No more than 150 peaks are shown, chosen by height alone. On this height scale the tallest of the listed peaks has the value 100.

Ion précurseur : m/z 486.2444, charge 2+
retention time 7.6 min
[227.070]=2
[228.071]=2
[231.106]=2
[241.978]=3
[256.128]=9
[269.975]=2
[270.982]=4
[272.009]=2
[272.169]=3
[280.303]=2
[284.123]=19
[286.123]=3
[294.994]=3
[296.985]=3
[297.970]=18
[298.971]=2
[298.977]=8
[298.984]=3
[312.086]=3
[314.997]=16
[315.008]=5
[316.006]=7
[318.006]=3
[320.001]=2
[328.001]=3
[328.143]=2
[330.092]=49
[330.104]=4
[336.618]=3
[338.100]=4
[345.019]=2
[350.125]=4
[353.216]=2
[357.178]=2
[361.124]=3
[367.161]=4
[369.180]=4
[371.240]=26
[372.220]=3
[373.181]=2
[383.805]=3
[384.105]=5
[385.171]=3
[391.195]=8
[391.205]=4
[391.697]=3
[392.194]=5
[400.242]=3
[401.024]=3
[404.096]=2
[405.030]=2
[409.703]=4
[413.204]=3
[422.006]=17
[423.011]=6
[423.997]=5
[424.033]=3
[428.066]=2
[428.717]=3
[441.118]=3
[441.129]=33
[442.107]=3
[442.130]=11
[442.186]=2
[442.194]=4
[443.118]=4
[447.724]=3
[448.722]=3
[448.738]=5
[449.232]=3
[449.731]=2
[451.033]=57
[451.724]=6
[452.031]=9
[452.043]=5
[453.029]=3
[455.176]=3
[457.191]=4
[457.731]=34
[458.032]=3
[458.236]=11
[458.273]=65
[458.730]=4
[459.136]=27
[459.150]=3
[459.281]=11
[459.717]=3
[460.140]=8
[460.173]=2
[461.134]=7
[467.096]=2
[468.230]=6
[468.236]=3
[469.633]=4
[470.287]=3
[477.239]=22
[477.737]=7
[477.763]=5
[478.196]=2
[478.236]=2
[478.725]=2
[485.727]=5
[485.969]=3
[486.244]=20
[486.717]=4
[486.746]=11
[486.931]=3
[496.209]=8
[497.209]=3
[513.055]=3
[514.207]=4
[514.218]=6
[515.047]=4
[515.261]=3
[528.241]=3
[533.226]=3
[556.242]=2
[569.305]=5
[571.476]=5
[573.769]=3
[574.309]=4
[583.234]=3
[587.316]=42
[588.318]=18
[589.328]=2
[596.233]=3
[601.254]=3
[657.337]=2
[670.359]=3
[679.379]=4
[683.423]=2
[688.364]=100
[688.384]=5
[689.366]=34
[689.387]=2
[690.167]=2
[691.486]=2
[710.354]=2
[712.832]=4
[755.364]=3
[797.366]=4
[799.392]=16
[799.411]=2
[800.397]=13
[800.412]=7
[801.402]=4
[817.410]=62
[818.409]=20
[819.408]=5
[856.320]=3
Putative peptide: GPETESPVR (99%)
PTMs: none; Molecular formula: C40H66N12O16; Monoisotopic mass: 970.4720 Da; Mass error: +2.3 ppm; Explained intensity: 49%; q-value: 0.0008; Order taken from the database: P7-V8
Peak identities: 371.240 y3, 458.273 y4, 587.316 y5, 688.364 y6, 817.410 y7, 457.731 y8++, 284.123 b3, 385.171 b4, 514.218 b5, 601.254 b6, 797.366 b8, 569.305 y5-H2O, 670.359 y6-H2O, 799.392 y7-H2O, 448.722 y8-H2O++, 367.161 b4-H2O, 496.209 b5-H2O, 583.234 b6-H2O, 256.128 a3, 357.178 a4, 477.239 precursor-H2O++, 486.244 precursor++, 413.204 ESPV internal, 457.191 PETE internal, 458.236 y8++ isotope, 477.737 precursor-H2O++ isotope, 478.236 precursor-H2O++ 2nd isotope, 486.746 precursor++ isotope, 497.209 b5-H2O isotope, 588.318 y5 isotope, 689.366 y6 isotope, 800.397 y7-H2O isotope, 801.402 y7-H2O 2nd isotope, 818.409 y7 isotope, 819.408 y7 2nd isotope

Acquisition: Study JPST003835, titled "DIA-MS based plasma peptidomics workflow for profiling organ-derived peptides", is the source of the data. Biological source: Mus musculus. Keep in mind that nobody digested this sample with a protease before measuring it. The instrument used was timsTOF HT.